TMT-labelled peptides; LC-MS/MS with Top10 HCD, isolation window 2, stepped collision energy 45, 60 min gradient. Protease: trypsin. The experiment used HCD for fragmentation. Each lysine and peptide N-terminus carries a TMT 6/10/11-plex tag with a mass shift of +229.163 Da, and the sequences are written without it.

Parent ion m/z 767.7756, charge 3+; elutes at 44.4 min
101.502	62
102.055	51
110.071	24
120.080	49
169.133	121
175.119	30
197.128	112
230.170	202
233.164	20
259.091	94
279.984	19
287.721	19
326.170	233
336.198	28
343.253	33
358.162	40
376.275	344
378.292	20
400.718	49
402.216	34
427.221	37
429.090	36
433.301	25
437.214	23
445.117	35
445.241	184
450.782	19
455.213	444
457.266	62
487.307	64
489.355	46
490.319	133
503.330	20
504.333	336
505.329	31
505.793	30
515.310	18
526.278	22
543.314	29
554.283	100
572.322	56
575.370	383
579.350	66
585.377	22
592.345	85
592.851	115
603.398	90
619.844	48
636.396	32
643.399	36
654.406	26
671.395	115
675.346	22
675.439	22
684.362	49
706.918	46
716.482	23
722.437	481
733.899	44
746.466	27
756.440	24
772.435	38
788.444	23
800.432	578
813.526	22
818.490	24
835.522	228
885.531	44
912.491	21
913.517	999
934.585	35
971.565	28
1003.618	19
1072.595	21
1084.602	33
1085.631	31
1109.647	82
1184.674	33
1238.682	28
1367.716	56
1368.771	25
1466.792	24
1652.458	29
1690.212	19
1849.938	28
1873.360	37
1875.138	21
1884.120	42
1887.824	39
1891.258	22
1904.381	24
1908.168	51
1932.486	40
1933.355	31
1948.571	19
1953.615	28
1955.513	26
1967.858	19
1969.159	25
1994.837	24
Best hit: GDLGVEIPVEEVIFAQK - 90%
Modifications: only the fixed ones | Chemical formula: C100[13C]8H175N21[15N]2O31 | Monoisotopic mass: 2300.3033 Da | Precursor error: +0.7 ppm | Bonds covered: 13 of 16
Identified fragments:
102.06 immonium E
120.08 immonium F
169.13 PV-28 internal
197.13 PV internal
230.17 cleaved tag
259.09 EE internal
326.17 PVE internal
358.16 VEE internal
376.28 y1
402.22 b2
455.21 PVEE internal
487.31 a3
504.33 y2
554.28 PVEEV internal
572.32 b4
575.37 y3
643.40 a5
671.40 b5
722.44 y4
772.44 a6
800.43 b6
818.49 y5-17
835.52 y5
913.52 b7
934.59 y6
1109.65 b9
1238.68 b10
1367.72 b11
1466.79 b12